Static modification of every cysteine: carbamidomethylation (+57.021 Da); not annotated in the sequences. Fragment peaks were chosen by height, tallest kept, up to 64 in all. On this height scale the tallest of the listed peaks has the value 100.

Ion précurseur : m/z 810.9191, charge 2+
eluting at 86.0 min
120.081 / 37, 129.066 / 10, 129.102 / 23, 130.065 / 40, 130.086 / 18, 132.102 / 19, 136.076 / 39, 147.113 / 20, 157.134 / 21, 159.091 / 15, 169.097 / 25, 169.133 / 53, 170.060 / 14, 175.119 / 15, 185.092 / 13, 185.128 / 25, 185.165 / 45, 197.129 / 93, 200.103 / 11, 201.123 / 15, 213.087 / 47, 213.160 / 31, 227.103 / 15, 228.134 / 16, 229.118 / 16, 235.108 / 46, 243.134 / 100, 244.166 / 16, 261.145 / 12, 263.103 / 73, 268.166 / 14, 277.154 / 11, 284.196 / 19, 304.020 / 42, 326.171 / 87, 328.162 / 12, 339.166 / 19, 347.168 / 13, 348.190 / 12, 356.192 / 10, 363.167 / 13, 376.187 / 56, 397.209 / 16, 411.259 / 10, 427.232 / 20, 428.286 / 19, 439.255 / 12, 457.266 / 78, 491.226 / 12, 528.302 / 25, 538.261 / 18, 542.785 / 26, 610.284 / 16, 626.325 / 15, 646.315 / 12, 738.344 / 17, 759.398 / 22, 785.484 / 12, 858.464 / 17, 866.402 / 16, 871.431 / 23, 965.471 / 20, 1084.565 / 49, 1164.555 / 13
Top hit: DFLYAQQVQAPVEL
Chance of being right: 0.99
Formula: C75H113N17O23 | Theoretical neutral mass: 1619.8195 Da | Precursor mass error: +2.5 ppm | Matched intensity: 45% | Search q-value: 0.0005 | Precursor neutral mass: 1619.824 Da | Peptide ends: one end was not made by the enzyme
Fragment annotation: 132.102 (y1+) | 261.145 (y2+) | 457.266 (y4+) | 528.302 (y5+) | 263.103 (b2+) | 376.187 (b3+) | 610.284 (b5+) | 738.344 (b6+) | 866.402 (b7+) | 965.471 (b8+) | 243.134 (y2-H2O+) | 439.255 (y4-H2O+) | 235.108 (a2+) | 348.190 (a3+) | 268.166 (int. APV) | 326.171 (int. PVE) | 328.162 (int. AQQ) | 356.192 (int. QQV) | 363.167 (int. YAQ) | 397.209 (int. APVE) | 427.232 (int. AQQV) | 491.226 (int. YAQQ) | 120.081 (Imm-F) | 136.076 (Imm-Y)

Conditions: The sample was prepared from Homo sapiens. Enzyme used for proteolysis: trypsin. Acquisition details: instrument Q Exactive HF, fragmentation HCD.